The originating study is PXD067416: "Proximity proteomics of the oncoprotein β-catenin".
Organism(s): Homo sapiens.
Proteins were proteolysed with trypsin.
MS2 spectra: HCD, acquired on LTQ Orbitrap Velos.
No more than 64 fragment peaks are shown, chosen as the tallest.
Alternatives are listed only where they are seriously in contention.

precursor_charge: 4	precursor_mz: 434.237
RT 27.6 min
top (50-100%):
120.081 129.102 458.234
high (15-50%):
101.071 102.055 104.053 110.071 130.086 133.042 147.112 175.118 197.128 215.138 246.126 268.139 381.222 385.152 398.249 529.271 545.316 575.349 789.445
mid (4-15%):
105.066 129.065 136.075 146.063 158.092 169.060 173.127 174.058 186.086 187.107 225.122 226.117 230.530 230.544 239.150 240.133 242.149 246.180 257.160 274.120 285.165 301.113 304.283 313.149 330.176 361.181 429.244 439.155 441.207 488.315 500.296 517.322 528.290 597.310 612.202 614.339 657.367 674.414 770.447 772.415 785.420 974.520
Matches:
1) QRLFSQGQDVSNKVK (almost certain)
Modified residues: none; Formula: C74H124N24O24; Theoretical neutral mass: 1732.9220 Da; Explained intensity: 46%; Backbone bonds with an ion: 10 of 14; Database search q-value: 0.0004; Organism: Homo sapiens; Observed mass: 1732.919 Da
Labelled peaks:
147.11,y1
246.18,y2
488.32,y4
575.35,y5
674.41,y6
789.45,y7
974.52,y9
285.17,b2
398.25,b3
545.32,b4
129.10,y1-H2O
130.09,y1-NH3
772.42,y7-NH3
268.14,b2-NH3
381.22,b3-NH3
528.29,b4-NH3
614.34,b5-H2O
101.07,a1
517.32,a4
301.11,internal-GQD
330.18,internal-SNK
429.24,internal-VSNK
120.08,immonium F